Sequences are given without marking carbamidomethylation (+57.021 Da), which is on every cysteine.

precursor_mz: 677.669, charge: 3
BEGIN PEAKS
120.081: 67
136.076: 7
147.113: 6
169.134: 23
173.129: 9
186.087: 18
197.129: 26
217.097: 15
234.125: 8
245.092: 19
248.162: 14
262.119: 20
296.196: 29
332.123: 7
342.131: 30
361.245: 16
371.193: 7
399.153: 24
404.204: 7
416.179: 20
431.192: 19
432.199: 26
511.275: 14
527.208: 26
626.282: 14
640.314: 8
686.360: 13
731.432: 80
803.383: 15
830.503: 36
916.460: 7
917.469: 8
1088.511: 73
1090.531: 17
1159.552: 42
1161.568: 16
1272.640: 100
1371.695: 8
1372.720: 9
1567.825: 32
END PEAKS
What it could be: {"FNSDPVVLAGDLYEHAQR": "almost certain"}
PTMs: none | Elemental formula: C90H135N25O29 | Share of listed intensity explained: 55% | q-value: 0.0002
Peaks accounted for:
- 120.081: imm. F
- 136.076: imm. Y
- 169.134: internal-PV-28
- 197.129: internal-PV
- 234.125: a2
- 245.092: b2-17
- 262.119: b2
- 296.196: internal-PVV
- 332.123: b3-17
- 511.275: y4
- 640.314: y5
- 686.360: y12^2
- 803.383: y6
- 916.460: y7
- 1088.511: y9
- 1159.552: y10
- 1272.640: y11
- 1371.695: y12
- 1567.825: y14

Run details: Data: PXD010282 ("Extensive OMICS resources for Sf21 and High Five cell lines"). Species in the dataset: Spodoptera frugiperda and Trichoplusia ni. Proteins were subjected to digestion with trypsin. Note that fragments of known charge are reported as if singly charged.